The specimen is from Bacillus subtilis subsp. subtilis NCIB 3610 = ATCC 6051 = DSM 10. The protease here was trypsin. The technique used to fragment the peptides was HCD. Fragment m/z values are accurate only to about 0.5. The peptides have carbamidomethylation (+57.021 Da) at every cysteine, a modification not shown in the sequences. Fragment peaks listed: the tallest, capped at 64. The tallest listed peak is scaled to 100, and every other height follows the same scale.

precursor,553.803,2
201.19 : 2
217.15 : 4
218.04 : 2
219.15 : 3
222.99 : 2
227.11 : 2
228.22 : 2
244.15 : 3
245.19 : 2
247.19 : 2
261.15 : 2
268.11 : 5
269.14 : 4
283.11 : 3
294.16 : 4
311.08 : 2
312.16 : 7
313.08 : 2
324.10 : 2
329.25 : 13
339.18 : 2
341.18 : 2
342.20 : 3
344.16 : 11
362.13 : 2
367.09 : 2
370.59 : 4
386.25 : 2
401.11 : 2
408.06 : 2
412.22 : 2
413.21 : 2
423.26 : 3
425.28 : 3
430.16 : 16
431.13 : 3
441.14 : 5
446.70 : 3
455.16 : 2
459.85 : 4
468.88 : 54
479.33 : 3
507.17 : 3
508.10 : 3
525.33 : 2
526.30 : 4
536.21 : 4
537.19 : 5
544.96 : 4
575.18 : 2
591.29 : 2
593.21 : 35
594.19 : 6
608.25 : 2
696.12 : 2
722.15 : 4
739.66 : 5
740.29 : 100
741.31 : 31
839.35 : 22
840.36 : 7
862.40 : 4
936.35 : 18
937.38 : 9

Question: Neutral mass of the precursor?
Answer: It comes to 1105.591 Da, via (m/z − 1.00728) × 2.

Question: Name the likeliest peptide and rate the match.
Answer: GIPVFYTPGR (0.99)

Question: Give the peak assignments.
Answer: b3 = 268.11, y3-H2O = 311.08, y3-NH3 = 312.16, y3 = 329.25, b4 = 367.09, y6 2+ = 370.59, y4-NH3 = 413.21, y4 = 430.16, y4 isotope = 431.13, y8 2+ = 468.88, y5 = 593.21, y5 isotope = 594.19, y6 = 740.29, y6 isotope = 741.31, y7 = 839.35, y7 isotope = 840.36, y8 = 936.35, y8 isotope = 937.38